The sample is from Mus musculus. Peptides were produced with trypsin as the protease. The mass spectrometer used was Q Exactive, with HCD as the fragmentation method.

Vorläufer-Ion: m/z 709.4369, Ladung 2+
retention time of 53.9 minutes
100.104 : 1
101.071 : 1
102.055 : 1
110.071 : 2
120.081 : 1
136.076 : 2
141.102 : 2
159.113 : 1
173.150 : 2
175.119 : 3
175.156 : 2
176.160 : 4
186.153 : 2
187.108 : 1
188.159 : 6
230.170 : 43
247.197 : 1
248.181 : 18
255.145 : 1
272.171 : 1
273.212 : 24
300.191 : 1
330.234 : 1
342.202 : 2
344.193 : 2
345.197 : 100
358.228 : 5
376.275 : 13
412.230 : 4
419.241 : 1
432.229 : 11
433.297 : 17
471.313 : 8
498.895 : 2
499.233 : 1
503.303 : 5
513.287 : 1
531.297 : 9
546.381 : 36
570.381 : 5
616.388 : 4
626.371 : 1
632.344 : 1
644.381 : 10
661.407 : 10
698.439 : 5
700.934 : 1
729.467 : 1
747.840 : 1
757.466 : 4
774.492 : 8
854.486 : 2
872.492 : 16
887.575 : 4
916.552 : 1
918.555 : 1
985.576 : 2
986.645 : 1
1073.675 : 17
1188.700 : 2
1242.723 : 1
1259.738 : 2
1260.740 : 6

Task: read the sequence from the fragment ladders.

From precursor m/z 709.4369 and charge 2+, the neutral mass comes to 1416.859 Da.

y ladder, starting at 19.018 for water plus a proton, read from the C-terminus:
y1 376.275: +357.257 = K(+229.16)
y2 433.297: +57.022 = G
y3 546.381: +113.084 = L/I
y4 661.407: +115.026 = D
y5 774.492: +113.085 = L/I
y6 887.575: +113.083 = L/I
y7 986.645: +99.070 = V
y8 1073.675: +87.030 = S
From the last y ion to the intact peptide (MH+): 344.19 = a mass that would fit D, after taking off the terminal +229.16

The b series is read from the N-terminus and starts from a proton (1.007):
b1 345.197: +344.190 = a mass that would fit D, after taking off the terminal +229.16
b2 432.229: +87.032 = S
b3 531.297: +99.068 = V
b4 644.381: +113.084 = L/I
b5 757.466: +113.085 = L/I
b6 872.492: +115.026 = D
b7 985.576: +113.084 = L/I
Gap between the last b ion and the whole peptide (MH+, less water): 414.28 = a gap that could be G + K(+229.16)

So far the sequence reads <344.190>SVLLDLGK[+229.1629], with masses in place of the unread parts. Any L could be I.

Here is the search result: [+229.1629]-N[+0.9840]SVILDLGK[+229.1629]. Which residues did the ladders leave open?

[+229.1629]-N[+0.9840] weighs 344.190, for the gap of 344.190.
Total: 1416.859 Da calculated, 1416.859 Da from the precursor.

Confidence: 0.99
Fragment assignments: {"159.113": "int(SV-CO)", "187.108": "int(SV)", "230.170": "whole tag", "300.191": "int(SVI)", "342.202": "int(ILD)", "345.197": "b1", "376.275": "y1", "432.229": "b2", "433.297": "y2", "503.303": "a3", "513.287": "b3-H2O", "531.297": "b3", "546.381": "y3", "616.388": "a4", "626.371": "b4-H2O", "644.381": "b4", "661.407": "y4", "729.467": "a5", "757.466": "b5", "774.492": "y5", "854.486": "b6-H2O", "872.492": "b6", "887.575": "y6", "985.576": "b7", "986.645": "y7", "1073.675": "y8"}